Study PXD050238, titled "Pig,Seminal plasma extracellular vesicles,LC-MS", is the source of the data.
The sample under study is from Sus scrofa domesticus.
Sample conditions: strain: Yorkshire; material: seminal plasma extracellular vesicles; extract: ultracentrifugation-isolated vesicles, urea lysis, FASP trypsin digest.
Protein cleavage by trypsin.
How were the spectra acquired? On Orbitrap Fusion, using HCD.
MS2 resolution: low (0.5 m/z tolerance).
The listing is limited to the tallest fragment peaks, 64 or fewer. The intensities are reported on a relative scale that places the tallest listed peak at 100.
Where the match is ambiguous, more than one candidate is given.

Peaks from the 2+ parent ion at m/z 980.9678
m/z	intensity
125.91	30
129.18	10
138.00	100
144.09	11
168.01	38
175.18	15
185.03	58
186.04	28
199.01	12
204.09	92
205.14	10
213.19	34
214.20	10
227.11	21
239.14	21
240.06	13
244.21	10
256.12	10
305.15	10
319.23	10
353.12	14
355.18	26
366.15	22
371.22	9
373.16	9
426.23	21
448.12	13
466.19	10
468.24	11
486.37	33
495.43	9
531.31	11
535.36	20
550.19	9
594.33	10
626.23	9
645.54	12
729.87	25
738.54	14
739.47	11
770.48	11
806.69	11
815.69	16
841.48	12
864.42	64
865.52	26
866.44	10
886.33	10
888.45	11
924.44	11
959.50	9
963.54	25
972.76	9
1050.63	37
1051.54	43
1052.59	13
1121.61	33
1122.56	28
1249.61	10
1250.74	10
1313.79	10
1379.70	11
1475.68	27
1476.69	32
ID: LVGTDPEQASVSNQSESGR
Certainty: 0.99
Mods: none
Chemical formula: C78H129N25O34
Monoisotopic mass: 1959.9134 Da
Mass error: +3.9 ppm
Backbone bonds with an ion: 12 of 18
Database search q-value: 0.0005
Measured neutral mass: 1959.921 Da
Peak identities: y8 (864.42), y10 (1050.63), b2 (213.19), y11 (1121.61), b5 (486.37), y11 isotope (1122.56), y14 (1475.68), y8 isotope (865.52), y9 (963.54), y5 (535.36), y1 (175.18), y14 2+ (738.54), b5-H2O (468.24), y18 2+ (924.44), y3 (319.23), y12 (1249.61), b4 (371.22)